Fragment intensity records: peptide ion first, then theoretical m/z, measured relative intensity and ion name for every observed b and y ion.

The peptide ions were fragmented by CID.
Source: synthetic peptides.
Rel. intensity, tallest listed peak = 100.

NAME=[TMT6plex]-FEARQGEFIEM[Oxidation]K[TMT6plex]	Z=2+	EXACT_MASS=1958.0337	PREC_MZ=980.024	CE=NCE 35
# Mass;I(rel) [%];label
459.75;50;b6++
727.39;50;y10++
1047.54;50;b7+
1436.74;100;b10+

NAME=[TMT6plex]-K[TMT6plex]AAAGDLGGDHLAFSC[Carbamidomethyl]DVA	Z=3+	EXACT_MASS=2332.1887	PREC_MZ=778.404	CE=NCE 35
# Mass;I(rel) [%];label
486.80;64;b6++
543.34;7;b7++
658.47;71;b2+
698.28;7;y6+
726.40;71;b11++
729.50;7;b3+
782.95;29;b12++
818.46;100;b13++
892.00;79;b14++
935.51;14;b15++
972.59;14;b6+
1073.04;57;b17++

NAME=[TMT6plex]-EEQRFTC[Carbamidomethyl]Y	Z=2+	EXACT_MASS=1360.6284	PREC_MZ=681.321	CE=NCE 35
# Mass;I(rel) [%];label
342.11;21;y2+
359.21;33;b1+
386.71;33;b4++
437.70;4;y6++
443.16;5;y3+
460.25;29;b5++
488.26;100;b2+
502.22;16;y7++
510.77;19;b6++
590.78;38;b7++
616.31;21;b3+
746.33;9;y5+
772.42;9;b4+
874.39;95;y6+
919.48;3;b5+
1003.43;67;y7+
1020.53;6;b6+

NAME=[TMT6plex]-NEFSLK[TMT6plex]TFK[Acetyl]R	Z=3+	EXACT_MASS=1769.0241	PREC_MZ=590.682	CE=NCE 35
# Mass;I(rel) [%];label
175.12;8;y1+
344.21;14;b1+
345.22;11;y2+
473.26;48;b2+
475.80;20;y5++
492.29;11;y3+
532.34;17;y6++
575.86;43;y7++
593.34;5;y4+
620.32;16;b3+
639.88;52;b7++
649.40;92;y8++
707.36;18;b4+
713.92;74;y9++
798.46;100;b9++
820.44;12;b5+
950.60;5;y5+
1150.71;2;y7+
1426.83;1;y9+

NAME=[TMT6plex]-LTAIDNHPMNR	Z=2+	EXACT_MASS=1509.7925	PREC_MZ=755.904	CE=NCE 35
# Mass;I(rel) [%];label
289.16;1;y2+
343.25;17;b1+
420.20;1;y3+
444.30;10;b2+
497.78;7;b7++
498.74;2;y8++
515.34;16;b3+
517.26;30;y4+
611.83;4;b9++
628.42;12;b4+
654.31;13;y5+
668.85;8;b10++
743.45;97;b5+
768.36;100;y6+
857.49;14;b6+
883.38;15;y7+
994.55;29;b7+
996.47;12;y8+
1067.51;13;y9+
1168.55;26;y10+
1222.65;2;b9+
1336.69;8;b10+

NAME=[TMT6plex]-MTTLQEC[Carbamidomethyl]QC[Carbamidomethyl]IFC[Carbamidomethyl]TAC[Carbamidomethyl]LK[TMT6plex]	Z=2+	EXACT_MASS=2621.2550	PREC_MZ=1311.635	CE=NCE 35
# Mass;I(rel) [%];label
376.28;11;y1+
462.26;12;b2+
489.36;10;y2+
563.31;30;b3+
649.39;33;y3+
676.39;32;b4+
720.43;23;y4+
804.45;42;b5+
821.48;30;y5+
845.39;2;y11++
933.49;53;b6+
973.94;2;y13++
981.51;68;y6+
1030.49;2;y14++
1093.52;32;b7+
1128.57;100;y7+
1131.53;4;y16++
1221.58;29;b8+
1241.66;36;y8+
1381.61;38;b9+
1401.69;43;y9+
1494.70;34;b10+
1529.75;19;y10+
1641.76;36;b11+
1689.78;54;y11+
1801.79;10;b12+
1818.82;33;y12+
1902.84;8;b13+
1946.88;25;y13+
1973.88;10;b14+